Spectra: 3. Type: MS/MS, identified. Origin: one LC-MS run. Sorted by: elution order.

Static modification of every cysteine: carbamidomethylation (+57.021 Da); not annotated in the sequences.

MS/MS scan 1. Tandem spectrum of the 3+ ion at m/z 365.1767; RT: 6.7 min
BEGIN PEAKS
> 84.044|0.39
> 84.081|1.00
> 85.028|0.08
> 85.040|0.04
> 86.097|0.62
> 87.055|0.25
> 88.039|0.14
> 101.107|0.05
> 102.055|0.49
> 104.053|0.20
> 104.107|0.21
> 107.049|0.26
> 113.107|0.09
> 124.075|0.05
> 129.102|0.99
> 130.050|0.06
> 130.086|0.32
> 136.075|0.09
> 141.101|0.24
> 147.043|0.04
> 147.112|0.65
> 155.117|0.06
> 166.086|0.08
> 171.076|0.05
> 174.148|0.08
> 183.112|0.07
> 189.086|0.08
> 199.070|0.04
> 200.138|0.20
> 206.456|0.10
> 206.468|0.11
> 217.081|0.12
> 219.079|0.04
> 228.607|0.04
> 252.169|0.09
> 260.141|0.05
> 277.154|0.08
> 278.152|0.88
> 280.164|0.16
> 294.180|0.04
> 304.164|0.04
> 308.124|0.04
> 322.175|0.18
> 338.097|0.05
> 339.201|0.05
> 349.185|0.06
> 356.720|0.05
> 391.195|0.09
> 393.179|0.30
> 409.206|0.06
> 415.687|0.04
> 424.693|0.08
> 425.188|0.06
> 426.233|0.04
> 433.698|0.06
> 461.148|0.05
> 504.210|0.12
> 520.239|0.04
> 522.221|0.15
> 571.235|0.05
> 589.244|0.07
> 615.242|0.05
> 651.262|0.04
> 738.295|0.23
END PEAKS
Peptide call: NLKSEEDMK
Conf.: 99%
Annotated peaks: 84.04 is E-H2O immonium | 84.08 is K-NH3 immonium | 86.10 is L/I immonium | 87.06 is a1+ | 88.04 is D immonium | 101.11 is K immonium | 102.06 is E immonium | 104.05 is M immonium | 129.10 is y1-H2O+ | 130.09 is y1-NH3+ | 147.11 is y1+ | 189.09 is SE-CO internal | 199.07 is SE-H2O internal | 200.14 is a2+ | 217.08 is SE internal | 260.14 is y2-H2O+ | 278.15 is y2+ | 339.20 is b3-NH3+ | 393.18 is y3+ | 424.69 is y7-H2O++ | 425.19 is y7-NH3++ | 426.23 is b4-NH3+ | 433.70 is y7++ | 461.15 is SEED internal | 504.21 is y4-H2O+ | 522.22 is y4+ | 651.26 is y5+ | 738.30 is y6+

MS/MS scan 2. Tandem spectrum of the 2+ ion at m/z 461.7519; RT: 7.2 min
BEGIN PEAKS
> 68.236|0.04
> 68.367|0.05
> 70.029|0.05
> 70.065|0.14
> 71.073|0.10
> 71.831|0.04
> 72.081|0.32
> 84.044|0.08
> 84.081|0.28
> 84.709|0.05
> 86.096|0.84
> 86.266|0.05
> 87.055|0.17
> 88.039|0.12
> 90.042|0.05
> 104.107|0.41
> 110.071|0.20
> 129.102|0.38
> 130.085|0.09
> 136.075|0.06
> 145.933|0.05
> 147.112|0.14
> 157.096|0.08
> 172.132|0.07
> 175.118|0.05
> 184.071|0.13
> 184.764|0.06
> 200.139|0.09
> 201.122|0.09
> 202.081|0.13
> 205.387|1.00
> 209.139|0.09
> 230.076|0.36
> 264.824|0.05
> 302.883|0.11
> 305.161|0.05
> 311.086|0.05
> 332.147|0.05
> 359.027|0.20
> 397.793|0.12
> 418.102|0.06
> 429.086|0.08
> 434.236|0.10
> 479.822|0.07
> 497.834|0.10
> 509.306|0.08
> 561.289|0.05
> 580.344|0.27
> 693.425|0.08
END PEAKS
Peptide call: NDIAAKYK
Conf.: 95%
Annotated peaks: 84.08 is K-NH3 immonium | 86.10 is L/I immonium | 87.06 is a1+ | 88.04 is D immonium | 129.10 is y1-H2O+ | 130.09 is y1-NH3+ | 136.08 is Y immonium | 147.11 is y1+ | 202.08 is a2+ | 230.08 is b2+ | 434.24 is AAKY internal | 509.31 is y4+ | 580.34 is y5+ | 693.43 is y6+

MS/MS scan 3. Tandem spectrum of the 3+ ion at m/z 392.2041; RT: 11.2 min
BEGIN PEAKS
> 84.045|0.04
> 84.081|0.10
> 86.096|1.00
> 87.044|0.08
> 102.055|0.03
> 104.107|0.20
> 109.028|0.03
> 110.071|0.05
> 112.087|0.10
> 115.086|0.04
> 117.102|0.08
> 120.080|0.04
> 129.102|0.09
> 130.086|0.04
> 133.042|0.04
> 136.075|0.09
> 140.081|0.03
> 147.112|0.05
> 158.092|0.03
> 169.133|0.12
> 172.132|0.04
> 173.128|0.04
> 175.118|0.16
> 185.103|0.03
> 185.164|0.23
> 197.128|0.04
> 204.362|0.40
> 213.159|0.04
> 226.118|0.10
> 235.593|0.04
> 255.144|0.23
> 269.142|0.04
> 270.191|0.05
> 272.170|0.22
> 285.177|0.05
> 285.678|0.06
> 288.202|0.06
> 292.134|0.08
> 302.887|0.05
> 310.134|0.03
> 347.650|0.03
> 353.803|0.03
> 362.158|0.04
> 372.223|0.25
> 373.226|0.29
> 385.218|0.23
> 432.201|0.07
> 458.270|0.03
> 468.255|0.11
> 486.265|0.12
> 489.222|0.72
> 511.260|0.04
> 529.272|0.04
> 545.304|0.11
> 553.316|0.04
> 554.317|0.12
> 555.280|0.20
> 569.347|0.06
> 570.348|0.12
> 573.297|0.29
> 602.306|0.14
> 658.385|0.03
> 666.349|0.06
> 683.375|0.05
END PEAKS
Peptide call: RLDTSLGCPR
Conf.: 99%
Annotated peaks: 86.10 is L/I immonium | 112.09 is R-NH3 immonium | 133.04 is C(cam) immonium | 158.09 is y1-NH3+ | 175.12 is y1+ | 255.14 is y2-NH3+ | 270.19 is b2+ | 272.17 is y2+ | 385.22 is b3+ | 432.20 is y3+ | 458.27 is a4+ | 468.26 is b4-H2O+ | 486.27 is b4+ | 489.22 is y4+ | 545.30 is a5+ | 573.30 is b5+ | 602.31 is y5+

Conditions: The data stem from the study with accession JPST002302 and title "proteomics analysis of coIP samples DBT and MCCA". The sample derives from Mus musculus. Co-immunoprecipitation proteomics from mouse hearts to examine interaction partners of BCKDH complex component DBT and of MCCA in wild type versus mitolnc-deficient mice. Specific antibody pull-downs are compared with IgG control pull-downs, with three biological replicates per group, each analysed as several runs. Experimental condition: genotype: wild type; treatment: anti-DBT antibody pull-down. Digested with trypsin. Spectra were acquired by HCD fragmentation; the instrument was Q Exactive.